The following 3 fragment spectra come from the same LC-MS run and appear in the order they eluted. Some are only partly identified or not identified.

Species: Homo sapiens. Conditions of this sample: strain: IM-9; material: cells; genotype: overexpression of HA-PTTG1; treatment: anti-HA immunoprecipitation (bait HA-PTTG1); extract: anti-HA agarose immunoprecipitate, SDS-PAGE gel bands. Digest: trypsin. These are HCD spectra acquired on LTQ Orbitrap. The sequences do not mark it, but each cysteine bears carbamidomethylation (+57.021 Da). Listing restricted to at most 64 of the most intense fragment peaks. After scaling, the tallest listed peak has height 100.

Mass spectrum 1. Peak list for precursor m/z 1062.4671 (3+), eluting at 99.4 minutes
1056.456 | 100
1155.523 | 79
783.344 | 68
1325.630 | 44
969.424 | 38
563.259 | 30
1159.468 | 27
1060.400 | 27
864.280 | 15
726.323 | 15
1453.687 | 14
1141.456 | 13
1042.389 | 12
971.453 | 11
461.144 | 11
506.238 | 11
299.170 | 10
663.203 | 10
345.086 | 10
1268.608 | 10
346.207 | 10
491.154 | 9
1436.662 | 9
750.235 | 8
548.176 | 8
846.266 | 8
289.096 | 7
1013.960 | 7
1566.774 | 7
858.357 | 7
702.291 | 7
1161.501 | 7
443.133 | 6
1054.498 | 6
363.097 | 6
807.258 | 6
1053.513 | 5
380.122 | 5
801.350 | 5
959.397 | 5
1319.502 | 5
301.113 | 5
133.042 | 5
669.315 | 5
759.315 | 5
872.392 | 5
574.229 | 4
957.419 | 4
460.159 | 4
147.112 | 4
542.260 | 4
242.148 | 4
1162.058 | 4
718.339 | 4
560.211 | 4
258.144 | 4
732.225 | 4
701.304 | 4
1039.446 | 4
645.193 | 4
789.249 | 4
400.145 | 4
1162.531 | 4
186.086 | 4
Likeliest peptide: DSCQGDSGGPVVCN(deam)GQLQGIVSWGYGCAQK
Assignment confidence: moderate
Alternative assignments: DSCQGDSGGPVVCNGQLQGIVSWGYGCAQK picked at isotope +1 [very weak]
Explained peaks (best match): 1056.456 (y9), 1155.523 (y10), 783.344 (y7), 1325.630 (y12), 969.424 (y8), 563.259 (y5), 1159.468 (b12), 1060.400 (b11), 864.280 (b9), 726.323 (y6), 1453.687 (y13), 1141.456 (b12-H2O), 1042.389 (b11-H2O), 461.144 (CQGD internal), 506.238 (y4), 299.170 (GQL internal), 663.203 (b6), 345.086 (b3-H2O), 1268.608 (y11), 346.207 (y3), 491.154 (b4), 1436.662 (y13-NH3), 750.235 (b7), 548.176 (b5), 846.266 (b9-H2O), 289.096 (CQ internal), 1013.960 (y18++), 1566.774 (y14), 363.097 (b3), 807.258 (b8), 1319.502 (b13), 301.113 (QGD internal), 133.042 (Imm-C(cam)), 147.112 (y1), 242.148 (QL internal), 718.339 (y13-H2O++), 258.144 (y2-NH3), 732.225 (b7-H2O), 645.193 (b6-H2O), 789.249 (b8-H2O), 186.086 (QG internal)

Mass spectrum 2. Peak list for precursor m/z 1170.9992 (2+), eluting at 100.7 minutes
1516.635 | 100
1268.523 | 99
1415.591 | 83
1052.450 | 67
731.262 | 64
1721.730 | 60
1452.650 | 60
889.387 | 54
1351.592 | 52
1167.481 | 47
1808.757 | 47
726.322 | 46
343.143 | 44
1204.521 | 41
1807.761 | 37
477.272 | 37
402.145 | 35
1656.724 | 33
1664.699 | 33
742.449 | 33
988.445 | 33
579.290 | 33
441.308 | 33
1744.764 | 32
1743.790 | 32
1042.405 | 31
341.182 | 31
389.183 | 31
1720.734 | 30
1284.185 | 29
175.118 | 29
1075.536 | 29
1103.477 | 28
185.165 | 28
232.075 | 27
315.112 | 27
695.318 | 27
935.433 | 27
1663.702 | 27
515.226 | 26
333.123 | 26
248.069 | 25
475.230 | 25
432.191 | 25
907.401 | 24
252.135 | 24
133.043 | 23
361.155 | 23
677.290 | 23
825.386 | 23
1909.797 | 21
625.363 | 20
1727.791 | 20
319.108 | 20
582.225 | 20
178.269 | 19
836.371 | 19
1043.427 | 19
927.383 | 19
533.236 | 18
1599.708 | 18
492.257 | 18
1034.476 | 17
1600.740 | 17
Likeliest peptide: LSCATSGFT(-h2o)FSDYWM(ox)EWVR
Assignment confidence: very weak
Alternative assignments: LSCATSGFTFSD(-h2o)YWM(ox)EWVR [very weak]
Explained peaks (best match): 1721.730 (y13), 889.387 (b9-H2O), 1808.757 (y14), 343.143 (b3-H2O), 1664.699 (y12), 1744.764 (y14-CH4SO), 175.118 (y1), 515.226 (b5-H2O), 432.191 (b4), 907.401 (b9), 133.043 (Imm-C(cam)), 361.155 (b3), 677.290 (b7), 1909.797 (y15), 533.236 (b5)

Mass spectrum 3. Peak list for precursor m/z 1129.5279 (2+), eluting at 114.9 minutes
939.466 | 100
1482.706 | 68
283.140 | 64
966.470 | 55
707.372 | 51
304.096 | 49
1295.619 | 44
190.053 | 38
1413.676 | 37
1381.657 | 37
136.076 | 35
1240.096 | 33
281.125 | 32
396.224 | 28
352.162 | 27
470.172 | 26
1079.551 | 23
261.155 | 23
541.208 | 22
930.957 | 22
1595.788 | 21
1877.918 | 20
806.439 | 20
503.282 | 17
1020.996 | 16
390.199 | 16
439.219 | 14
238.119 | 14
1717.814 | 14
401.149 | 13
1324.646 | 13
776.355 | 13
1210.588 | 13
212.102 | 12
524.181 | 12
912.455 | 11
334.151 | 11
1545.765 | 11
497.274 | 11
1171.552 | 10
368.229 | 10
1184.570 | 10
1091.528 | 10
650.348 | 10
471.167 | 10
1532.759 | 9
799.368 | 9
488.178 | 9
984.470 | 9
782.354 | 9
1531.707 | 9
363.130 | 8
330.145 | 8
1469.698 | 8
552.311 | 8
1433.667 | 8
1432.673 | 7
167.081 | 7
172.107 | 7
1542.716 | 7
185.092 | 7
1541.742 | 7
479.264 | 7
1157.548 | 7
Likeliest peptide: (carb)-SSYPGQITGNMICVGFLEGGK
Assignment confidence: moderate
Explained peaks: 939.466 (y18++), 1482.706 (y14), 283.140 (PGQ internal), 966.470 (y9), 707.372 (y7), 1381.657 (y13), 136.076 (Imm-Y), 396.224 (PGQI internal), 1079.551 (y10), 261.155 (y3), 930.957 (y18-NH3++), 1595.788 (y15), 1877.918 (y18), 806.439 (y8), 503.282 (y5), 1020.996 (y19++), 390.199 (y4), 1324.646 (y12), 776.355 (b7), 1210.588 (y11), 497.274 (PGQIT internal), 650.348 (y6), 363.130 (b3-H2O)